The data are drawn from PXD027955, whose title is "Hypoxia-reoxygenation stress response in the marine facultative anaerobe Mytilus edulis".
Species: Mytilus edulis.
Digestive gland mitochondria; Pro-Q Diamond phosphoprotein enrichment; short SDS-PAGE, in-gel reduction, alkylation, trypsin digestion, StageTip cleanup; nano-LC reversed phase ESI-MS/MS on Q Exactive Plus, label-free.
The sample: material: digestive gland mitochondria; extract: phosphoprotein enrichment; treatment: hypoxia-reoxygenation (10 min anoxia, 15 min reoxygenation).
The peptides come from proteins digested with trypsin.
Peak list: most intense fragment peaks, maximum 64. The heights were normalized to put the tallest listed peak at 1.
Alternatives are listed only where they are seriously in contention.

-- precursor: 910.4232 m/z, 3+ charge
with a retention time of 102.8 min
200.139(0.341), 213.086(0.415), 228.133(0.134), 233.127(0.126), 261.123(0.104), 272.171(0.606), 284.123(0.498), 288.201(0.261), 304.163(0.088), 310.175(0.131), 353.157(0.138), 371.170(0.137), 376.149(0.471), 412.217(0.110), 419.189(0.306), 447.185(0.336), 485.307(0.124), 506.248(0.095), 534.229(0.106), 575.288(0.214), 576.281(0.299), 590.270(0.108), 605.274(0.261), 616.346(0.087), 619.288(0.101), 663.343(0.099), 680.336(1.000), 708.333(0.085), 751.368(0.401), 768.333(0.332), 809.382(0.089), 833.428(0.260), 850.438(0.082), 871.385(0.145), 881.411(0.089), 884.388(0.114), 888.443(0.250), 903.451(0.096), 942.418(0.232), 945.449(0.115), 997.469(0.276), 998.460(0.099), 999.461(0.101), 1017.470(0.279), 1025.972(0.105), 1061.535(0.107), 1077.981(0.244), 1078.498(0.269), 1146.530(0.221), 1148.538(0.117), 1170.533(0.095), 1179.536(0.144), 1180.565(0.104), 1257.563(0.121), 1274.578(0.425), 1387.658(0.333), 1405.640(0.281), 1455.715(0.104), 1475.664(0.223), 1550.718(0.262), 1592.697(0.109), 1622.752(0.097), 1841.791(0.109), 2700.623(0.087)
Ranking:
1) YPDAKPSWYAYIQEEHAPSWYK	99%
PTMs: none
Precursor error: -4.4 ppm
Backbone bonds with an ion: 14 of 21
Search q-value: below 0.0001
Precursor neutral mass: 2728.248 Da
Peak labels: 310.175 is y2 | 680.336 is y5 | 751.368 is y6 | 888.443 is y7 | 1017.470 is y8 | 1146.530 is y9 | 1274.578 is y10 | 1387.658 is y11 | 1550.718 is y12 | 1077.981 is y17²⁺ | 261.123 is b2 | 376.149 is b3 | 447.185 is b4 | 575.288 is b5 | 945.449 is b8 | 1179.536 is b10 | 590.270 is b10²⁺ | 1455.715 is b12 | 999.461 is y8-H2O | 1257.563 is y10-NH3 | 884.388 is y14-NH3²⁺ | 233.127 is a2 | 419.189 is a4 | 200.139 is AK internal | 213.086 is PD internal | 284.123 is PDA internal | 353.157 is PSW-H2O internal | 371.170 is PSW internal | 412.217 is PDAK internal | 534.229 is PSWY internal | 768.333 is PSWYAY internal